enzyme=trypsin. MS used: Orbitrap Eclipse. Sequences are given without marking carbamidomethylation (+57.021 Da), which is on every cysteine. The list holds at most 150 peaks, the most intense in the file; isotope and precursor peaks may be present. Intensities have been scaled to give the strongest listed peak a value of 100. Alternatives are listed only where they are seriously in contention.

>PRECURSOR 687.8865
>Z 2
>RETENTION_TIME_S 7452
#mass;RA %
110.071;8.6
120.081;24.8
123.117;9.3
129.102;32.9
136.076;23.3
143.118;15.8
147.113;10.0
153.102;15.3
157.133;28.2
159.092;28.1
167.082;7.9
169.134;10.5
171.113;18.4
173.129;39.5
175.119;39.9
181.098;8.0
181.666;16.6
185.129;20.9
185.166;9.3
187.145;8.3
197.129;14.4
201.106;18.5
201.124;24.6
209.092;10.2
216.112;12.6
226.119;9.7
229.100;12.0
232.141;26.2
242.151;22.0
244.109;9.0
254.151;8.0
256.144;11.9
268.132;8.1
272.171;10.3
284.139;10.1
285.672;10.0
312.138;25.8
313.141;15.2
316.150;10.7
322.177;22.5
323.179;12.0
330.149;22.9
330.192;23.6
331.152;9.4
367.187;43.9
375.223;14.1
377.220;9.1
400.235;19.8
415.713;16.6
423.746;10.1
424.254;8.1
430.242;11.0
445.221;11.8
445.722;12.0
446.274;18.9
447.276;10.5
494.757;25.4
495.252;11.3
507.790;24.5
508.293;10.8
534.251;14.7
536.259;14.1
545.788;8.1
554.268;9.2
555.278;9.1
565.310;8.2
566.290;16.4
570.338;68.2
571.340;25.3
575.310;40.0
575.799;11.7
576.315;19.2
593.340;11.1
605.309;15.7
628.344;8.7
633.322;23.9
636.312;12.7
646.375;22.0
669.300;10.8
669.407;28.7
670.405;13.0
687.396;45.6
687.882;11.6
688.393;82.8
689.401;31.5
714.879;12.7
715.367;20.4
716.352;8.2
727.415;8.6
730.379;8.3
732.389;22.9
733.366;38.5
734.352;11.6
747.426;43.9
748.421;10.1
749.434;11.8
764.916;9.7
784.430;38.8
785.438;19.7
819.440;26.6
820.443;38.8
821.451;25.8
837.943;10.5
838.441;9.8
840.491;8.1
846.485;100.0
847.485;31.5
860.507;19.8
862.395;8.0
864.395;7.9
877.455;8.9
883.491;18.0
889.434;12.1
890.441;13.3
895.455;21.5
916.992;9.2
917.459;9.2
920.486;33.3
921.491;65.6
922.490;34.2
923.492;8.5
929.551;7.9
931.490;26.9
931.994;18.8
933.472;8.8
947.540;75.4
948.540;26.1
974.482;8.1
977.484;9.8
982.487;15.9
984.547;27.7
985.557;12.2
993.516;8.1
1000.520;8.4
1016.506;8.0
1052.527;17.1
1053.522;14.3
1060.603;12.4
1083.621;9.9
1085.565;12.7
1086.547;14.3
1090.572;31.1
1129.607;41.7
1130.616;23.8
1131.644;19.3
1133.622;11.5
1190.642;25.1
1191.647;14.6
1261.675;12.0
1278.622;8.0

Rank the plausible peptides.
LAGWSITGTILDK (near certain)

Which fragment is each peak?
- y_1-H2O, 129.10
- y_1, 147.11
- a_2, 157.13
- Imm-W, 159.09
- b_2, 185.13
- b_3, 242.15
- y_3, 375.22
- b_6, 628.34
- y_6, 646.38
- precursor++, 687.88
- y_7, 747.43
- y_8, 860.51
- y_9, 947.54
- y_9 13C, 948.54
- y_10, 1133.62
- y_11, 1190.64
- y_11 13C, 1191.65
- y_12, 1261.68
Probable co-eluting peptide: VAAAGFDTMLVTVDVPVAGAR, charge 3, m/z 687.37; its peaks: b_2 171.11, y_1 175.12, y_6 570.34, y_7 669.41, y_8 784.43, b_9 864.40, y_10 984.55, y_11 1083.62